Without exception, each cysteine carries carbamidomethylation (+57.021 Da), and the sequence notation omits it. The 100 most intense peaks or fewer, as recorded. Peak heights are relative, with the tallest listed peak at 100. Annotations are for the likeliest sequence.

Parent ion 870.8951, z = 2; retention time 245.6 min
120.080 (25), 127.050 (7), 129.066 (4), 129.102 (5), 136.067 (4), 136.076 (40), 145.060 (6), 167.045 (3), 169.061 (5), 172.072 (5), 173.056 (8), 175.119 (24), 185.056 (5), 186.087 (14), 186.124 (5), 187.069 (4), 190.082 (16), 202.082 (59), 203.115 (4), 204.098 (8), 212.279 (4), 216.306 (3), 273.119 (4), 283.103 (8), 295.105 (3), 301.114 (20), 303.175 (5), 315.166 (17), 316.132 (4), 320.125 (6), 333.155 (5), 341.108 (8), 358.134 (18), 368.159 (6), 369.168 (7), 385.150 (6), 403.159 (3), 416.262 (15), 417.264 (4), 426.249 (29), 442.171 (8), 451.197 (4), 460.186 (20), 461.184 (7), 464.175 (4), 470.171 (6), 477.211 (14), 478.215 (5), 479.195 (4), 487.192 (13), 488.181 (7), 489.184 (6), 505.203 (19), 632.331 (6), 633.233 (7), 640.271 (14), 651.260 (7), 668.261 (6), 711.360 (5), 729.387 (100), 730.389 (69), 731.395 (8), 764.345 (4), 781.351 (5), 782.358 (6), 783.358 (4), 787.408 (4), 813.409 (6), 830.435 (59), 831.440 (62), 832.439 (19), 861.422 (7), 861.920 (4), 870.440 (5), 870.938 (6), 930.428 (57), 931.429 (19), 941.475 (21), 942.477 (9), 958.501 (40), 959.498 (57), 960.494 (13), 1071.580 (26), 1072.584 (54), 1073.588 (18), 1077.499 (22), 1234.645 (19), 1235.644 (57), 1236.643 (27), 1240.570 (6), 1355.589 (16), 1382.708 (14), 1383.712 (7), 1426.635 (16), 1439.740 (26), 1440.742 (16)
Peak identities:
202.082  b2
930.428  y8
136.076  Y immonium
426.249  y4
120.080  F immonium
175.119  y1
1077.499  y9
931.429  y8 M+1
315.166  b3
1426.635  y12
1355.589  y11
1240.570  y10
185.056  b2-17
Rank 1: SNIADYFPEYDGPPR (confidence 99%)
Modifications: none
Molecular formula: C79H109N19O26
Share of listed intensity explained: 23%
Bonds covered: 8 of 14
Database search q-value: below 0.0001
From protein: Guanine nucleotide-binding protein subunit alpha (TRIADDRAFT_64258, B3S7R3)
Position in protein: 280-294
Residues the ladder does not order: S1-N2, P8-D11, G12-P14

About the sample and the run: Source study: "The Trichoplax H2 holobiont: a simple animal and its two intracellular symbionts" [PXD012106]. The sample analysed here came from Trichoplax sp. H2. Experimental condition: material: whole animals. The peptides result from digestion with trypsin. Measured on Q Exactive (HCD).